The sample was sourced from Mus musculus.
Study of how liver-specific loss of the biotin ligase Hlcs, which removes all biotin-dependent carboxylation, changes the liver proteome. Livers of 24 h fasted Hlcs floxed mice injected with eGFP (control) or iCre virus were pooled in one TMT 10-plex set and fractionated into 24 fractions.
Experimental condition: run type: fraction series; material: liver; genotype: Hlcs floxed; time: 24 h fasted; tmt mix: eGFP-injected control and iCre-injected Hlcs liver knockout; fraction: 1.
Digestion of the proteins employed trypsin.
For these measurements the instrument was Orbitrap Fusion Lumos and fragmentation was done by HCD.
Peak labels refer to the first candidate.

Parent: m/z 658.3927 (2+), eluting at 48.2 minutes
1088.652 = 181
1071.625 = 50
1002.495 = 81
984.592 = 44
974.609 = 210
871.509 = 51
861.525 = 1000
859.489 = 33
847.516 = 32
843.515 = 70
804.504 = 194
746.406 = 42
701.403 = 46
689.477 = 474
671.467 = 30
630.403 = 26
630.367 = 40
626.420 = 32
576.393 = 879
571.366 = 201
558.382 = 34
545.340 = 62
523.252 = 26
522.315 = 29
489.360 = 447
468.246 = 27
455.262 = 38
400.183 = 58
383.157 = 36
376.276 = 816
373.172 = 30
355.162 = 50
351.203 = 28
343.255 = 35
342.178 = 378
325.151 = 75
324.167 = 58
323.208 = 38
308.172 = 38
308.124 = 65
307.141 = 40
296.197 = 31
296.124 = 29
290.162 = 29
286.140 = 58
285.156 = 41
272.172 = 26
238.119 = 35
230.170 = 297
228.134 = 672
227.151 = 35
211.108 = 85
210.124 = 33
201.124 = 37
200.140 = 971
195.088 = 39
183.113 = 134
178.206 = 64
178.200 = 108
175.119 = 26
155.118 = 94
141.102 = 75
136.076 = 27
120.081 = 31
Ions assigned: 183.113 int. IS-H2O, 200.140 a2+, 201.124 int. IS, 210.124 b2-H2O+, 211.108 b2-NH3+, 228.134 b2+, 230.170 cleaved tag, 285.156 int. NIG, 286.140 int. IGD, 324.167 b3-H2O+, 325.151 b3-NH3+, 342.178 b3+, 373.172 int. GDIS, 376.276 y1+, 400.183 int. NIGD, 455.262 b4+, 489.360 y2+, 558.382 y3-H2O+, 576.393 y3+, 671.467 y4-H2O+, 689.477 y4+, 804.504 y5+, 843.515 y6-H2O+, 861.525 y6+, 974.609 y7+, 1071.625 y8-NH3+, 1088.652 y8+
Proposed sequence: NINIGDISIK[+229.1629] (99%)
PTMs: a TMT 6/10/11-plex tag on K10
Theoretical neutral mass: 1314.7710 Da
Mass error: -0.1 ppm
Matched intensity: 81%
Bonds covered: 8 of 9
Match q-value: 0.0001
Source protein: AP-3 complex subunit sigma-1 (Ap3s1, Q9DCR2)
Order not shown by the fragments: N1-I2